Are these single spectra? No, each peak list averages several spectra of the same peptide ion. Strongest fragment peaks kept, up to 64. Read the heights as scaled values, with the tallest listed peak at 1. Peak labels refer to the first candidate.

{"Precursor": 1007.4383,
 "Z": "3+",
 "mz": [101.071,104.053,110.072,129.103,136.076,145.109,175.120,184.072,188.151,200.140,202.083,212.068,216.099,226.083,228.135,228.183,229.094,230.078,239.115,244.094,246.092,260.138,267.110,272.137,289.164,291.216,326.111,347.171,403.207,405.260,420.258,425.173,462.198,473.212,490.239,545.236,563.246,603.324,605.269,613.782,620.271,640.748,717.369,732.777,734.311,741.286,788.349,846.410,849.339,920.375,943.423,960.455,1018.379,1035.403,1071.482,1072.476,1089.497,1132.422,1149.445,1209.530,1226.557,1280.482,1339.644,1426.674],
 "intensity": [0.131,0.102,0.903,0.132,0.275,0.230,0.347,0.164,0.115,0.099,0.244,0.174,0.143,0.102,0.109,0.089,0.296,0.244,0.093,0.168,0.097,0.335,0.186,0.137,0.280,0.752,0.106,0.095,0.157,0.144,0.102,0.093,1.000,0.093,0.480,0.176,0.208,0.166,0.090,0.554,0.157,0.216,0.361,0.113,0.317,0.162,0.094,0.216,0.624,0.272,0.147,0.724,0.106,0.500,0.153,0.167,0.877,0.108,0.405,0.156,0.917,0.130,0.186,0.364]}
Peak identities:
immonium M: 104.053
immonium H: 110.072
whole tag: 145.109
y1: 175.120
internal NS-H2O: 184.072
internal NI-CO: 200.140
internal NS: 202.083
internal EN-CO: 216.099
internal EN-H2O: 226.083
internal NI: 228.135
internal NN: 229.094
internal ND: 230.078
internal HE-CO: 239.115
internal EN: 244.094
internal NM: 246.092
b1: 260.138
internal HE: 267.110
y2-NH3: 272.137
y2: 289.164
b2: 347.171
y3: 403.207
b3: 462.198
y4-NH3: 473.212
y4: 490.239
b4: 563.246
y5: 603.324
y10-NH3^2+: 605.269
y10^2+: 613.782
b5: 620.271
y6: 717.369
b6: 734.311
y7: 846.410
b7: 849.339
b8: 920.375
y8-NH3: 943.423
y8: 960.455
b9-NH3: 1018.379
b9: 1035.403
y9-H2O: 1071.482
y9-NH3: 1072.476
y9: 1089.497
b10-NH3: 1132.422
b10: 1149.445
y10: 1226.557
b11: 1280.482
y11: 1339.644
y12: 1426.674
Best match: (itraq4)-DSDTGNDADNMNSLSIHENENISNNR, 99%
Elemental formula: C114[13C]3H186N39[15N]O52S; Intensity explained: 82%; Cleavages seen: 23 of 25; Organism: Plasmodium falciparum; Residues the ladder does not order: N12-L14

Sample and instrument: Origin (species): Plasmodium falciparum. Spectra were acquired by HCD fragmentation.